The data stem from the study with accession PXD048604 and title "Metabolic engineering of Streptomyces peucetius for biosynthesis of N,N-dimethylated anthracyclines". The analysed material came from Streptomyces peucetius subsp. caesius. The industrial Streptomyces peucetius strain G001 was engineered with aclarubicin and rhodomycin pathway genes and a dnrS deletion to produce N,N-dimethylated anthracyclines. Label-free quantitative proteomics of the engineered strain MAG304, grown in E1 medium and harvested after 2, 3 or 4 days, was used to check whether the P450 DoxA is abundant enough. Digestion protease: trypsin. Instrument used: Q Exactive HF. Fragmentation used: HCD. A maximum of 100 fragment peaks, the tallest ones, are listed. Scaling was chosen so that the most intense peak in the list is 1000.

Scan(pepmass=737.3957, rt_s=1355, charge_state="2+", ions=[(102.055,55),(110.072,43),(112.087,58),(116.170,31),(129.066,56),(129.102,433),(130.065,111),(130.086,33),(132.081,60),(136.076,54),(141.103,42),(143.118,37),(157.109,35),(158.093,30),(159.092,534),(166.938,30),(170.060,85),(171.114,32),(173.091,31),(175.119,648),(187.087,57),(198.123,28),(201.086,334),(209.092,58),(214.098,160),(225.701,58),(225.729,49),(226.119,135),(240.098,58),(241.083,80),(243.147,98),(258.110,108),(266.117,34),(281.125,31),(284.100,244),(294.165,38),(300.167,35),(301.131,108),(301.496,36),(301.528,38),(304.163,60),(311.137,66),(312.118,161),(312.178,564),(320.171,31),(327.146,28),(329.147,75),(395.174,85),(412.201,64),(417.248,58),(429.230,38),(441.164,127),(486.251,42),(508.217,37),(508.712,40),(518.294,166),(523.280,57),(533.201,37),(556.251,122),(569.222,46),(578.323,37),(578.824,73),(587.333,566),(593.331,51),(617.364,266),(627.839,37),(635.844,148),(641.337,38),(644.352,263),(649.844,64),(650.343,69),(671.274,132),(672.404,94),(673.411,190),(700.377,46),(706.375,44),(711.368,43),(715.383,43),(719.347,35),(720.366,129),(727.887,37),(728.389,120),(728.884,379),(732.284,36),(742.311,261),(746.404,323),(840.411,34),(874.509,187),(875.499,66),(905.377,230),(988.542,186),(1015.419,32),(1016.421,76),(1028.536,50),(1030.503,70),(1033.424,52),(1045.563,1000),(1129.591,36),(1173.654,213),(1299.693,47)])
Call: WNKGNKEVTLER
Probability: 0.99
Molecular formula: C64H104N20O20 | Organism: Streptomyces peucetius | Order taken from the database: none
Fragment annotation:
- 102.055: imm(E)
- 112.087: imm(R-NH3)
- 157.109: y1-H2O
- 158.093: y1-NH3
- 159.092: imm(W)
- 175.119: y1
- 243.147: int NK
- 284.100: b2-NH3
- 300.167: int NKG
- 301.131: b2
- 304.163: y2
- 412.201: b3-NH3
- 417.248: y3
- 429.230: b3
- 486.251: b4
- 518.294: y4
- 523.280: y9 2+
- 578.323: y10-H2O 2+
- 578.824: y10-NH3 2+
- 587.333: y10 2+
- 617.364: y5
- 635.844: y11-NH3 2+
- 641.337: b11-H2O 2+
- 644.352: y11 2+
- 650.343: b11 2+
- 711.368: b6-NH3
- 728.389: b6
- 728.884: precursor-NH3 2+
- 746.404: y6
- 840.411: b7-NH3
- 874.509: y7
- 988.542: y8
- 1028.536: y9-NH3
- 1045.563: y9
- 1173.654: y10
- 1299.693: b11